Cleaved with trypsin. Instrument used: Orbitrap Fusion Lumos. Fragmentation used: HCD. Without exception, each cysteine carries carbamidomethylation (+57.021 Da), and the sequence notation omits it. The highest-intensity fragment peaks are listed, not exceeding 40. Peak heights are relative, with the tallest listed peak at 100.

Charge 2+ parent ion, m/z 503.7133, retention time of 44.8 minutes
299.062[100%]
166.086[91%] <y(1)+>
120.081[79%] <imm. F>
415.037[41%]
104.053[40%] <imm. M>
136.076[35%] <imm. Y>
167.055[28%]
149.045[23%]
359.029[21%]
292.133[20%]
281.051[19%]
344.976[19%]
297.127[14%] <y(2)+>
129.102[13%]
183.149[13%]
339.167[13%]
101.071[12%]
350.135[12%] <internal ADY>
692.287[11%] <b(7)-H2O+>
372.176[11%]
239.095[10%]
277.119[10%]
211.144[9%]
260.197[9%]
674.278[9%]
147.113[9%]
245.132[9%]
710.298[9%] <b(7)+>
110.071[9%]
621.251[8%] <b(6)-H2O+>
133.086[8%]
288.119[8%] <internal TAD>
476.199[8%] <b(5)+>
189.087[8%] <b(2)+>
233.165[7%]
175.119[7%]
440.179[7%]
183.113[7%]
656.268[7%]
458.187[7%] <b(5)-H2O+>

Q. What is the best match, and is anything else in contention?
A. TSTADYAMF [confident, 98%]

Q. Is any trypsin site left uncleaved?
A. The peptide contains none.

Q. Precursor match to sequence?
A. The calculated m/z is 503.7130, so the error is +0.7 ppm.

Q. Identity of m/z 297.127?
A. The ion at m/z 297.127 is y(2)+, corresponding to the last 2 residues (MF), charge 1+.